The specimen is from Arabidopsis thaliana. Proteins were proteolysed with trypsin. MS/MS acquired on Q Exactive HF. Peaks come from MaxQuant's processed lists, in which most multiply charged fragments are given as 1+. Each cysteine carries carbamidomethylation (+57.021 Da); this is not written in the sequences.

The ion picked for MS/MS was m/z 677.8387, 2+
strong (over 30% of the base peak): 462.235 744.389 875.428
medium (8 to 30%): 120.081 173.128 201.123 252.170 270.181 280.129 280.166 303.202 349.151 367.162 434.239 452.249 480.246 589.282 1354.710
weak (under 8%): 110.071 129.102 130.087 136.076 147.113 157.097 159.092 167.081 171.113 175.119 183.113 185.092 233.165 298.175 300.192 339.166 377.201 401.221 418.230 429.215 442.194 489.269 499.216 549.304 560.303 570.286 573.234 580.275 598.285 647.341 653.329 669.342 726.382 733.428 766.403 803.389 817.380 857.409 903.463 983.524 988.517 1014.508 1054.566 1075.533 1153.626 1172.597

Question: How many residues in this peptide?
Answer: Length: 14 residues.

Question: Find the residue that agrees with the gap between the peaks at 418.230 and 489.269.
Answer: A gap of 71.039 fits alanine (A), residue mass 71.037.

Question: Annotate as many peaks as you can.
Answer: 147.113 -> y1, 303.202 -> y3, 418.230 -> y4, 489.269 -> y5, 560.303 -> y6, 647.341 -> y7, 744.389 -> y8, 875.428 -> y9, 988.517 -> y10, 1172.597 -> y12, 280.129 -> b3, 367.162 -> b4, 480.246 -> b5, 129.102 -> y1-H2O, 130.087 -> y1-NH3, 726.382 -> y8-H2O, 429.215 -> y9-H2O++, 349.151 -> b4-H2O, 462.235 -> b5-H2O, 339.166 -> a4, 452.249 -> a5, 157.097 -> internal-GV, 167.081 -> internal-PS-H2O, 173.128 -> internal-SI-CO, 183.113 -> internal-SI-H2O, 185.092 -> internal-PS, 201.123 -> internal-SI, 280.166 -> internal-PSI-H2O, 298.175 -> internal-PSI, 442.194 -> internal-PSAAD, 499.216 -> internal-PSAADG

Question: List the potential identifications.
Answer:
1. (-17.03)-QAPSIMPSAADGVK, probability 99%